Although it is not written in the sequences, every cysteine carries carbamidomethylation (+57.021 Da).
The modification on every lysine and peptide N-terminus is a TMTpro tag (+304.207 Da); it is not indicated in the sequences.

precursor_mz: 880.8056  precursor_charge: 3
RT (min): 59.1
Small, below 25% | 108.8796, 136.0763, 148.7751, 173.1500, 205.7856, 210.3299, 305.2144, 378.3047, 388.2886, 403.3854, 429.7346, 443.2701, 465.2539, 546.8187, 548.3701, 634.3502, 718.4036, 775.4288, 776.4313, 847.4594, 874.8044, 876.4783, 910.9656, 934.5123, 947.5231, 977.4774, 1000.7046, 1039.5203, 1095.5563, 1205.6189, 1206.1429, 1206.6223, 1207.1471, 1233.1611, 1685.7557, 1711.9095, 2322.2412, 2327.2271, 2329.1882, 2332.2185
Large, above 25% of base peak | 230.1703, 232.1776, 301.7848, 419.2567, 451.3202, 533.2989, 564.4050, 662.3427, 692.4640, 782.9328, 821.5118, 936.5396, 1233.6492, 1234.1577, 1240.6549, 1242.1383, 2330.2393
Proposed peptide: NNEITAEEITERDEGALK, firm, 99%
Formula: C99[13C]14H188N26[15N]4O41
Intensity explained: 43%
Backbone bonds with an ion: 14 of 17
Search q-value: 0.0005
Matched peaks:
305.2144: whole tag
419.2567: b1
451.3202: y1
533.2989: b2
546.8187: y7²⁺
564.4050: y2
634.3502: a3
662.3427: b3
692.4640: y4
718.4036: y10²⁺
775.4288: b4
782.9328: y11²⁺
821.5118: y5
847.4594: y12²⁺
874.8044: prec-H2O³⁺
876.4783: b5
936.5396: y6
947.5231: b6
1095.5563: b17²⁺
1205.6189: b8
1206.6223: b8 iso1

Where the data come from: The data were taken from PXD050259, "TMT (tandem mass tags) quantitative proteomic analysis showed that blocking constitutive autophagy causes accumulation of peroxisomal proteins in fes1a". The sample material stems from Arabidopsis thaliana. The sample: material: seedlings; medium: MS solid medium. Cleaved with trypsin. The measurements used Q Exactive HF as the mass spectrometer and HCD for fragmentation.